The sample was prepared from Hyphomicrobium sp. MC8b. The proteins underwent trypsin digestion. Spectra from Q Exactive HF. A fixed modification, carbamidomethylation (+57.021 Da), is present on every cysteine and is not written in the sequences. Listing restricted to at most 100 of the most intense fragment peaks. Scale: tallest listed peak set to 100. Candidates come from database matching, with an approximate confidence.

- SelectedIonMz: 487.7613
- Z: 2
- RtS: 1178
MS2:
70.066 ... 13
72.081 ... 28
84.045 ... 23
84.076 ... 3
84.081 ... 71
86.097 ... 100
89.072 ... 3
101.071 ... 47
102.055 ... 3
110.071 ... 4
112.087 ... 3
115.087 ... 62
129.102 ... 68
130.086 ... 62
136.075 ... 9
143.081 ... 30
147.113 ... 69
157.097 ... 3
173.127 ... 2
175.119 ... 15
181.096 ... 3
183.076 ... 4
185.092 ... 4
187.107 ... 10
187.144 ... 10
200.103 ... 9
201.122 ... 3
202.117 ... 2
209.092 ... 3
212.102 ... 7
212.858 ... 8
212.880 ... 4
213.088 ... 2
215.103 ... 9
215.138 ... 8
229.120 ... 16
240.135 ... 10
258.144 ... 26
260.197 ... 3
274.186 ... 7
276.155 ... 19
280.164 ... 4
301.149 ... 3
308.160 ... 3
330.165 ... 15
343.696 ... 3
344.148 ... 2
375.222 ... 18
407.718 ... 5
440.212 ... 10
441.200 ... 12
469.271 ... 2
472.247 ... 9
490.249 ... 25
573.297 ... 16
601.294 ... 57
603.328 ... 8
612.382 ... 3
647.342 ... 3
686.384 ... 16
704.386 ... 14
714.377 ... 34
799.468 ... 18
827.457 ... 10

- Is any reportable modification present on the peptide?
  No, nothing to report.

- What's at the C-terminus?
  Residue: lysine (K).

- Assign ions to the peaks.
  72.081 is imm(V), 84.045 is imm(E-H2O), 84.081 is imm(K-NH3), 86.097 is imm(L/I), 101.071 is imm(Q), 102.055 is imm(E), 115.087 is a2, 129.102 is y1-H2O, 130.086 is y1-NH3, 143.081 is b2, 147.113 is y1, 187.107 is int(DV-CO), 187.144 is int(TI-CO), 200.103 is int(AQ), 201.122 is int(ID-CO), 215.103 is int(DV), 215.138 is int(TI), 229.120 is int(ID), 258.144 is y2-H2O, 276.155 is y2, 301.149 is int(AQT), 330.165 is int(TID), 375.222 is y3, 407.718 is y7-H2O²⁺, 490.249 is y4, 603.328 is y5, 704.386 is y6

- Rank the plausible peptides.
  {"AAQTIDVEK": "secure, 99%"}

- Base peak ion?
  The peak at m/z 86.097 is assigned to imm(L/I), which represents the immonium ion of leucine or isoleucine.

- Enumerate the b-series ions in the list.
  b2.

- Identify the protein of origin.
  Signal recognition particle protein (ffh, A0A1I7NSS1, Hyphomicrobium facile), residues 307 to 315 (other genes whose proteins hold it: 1).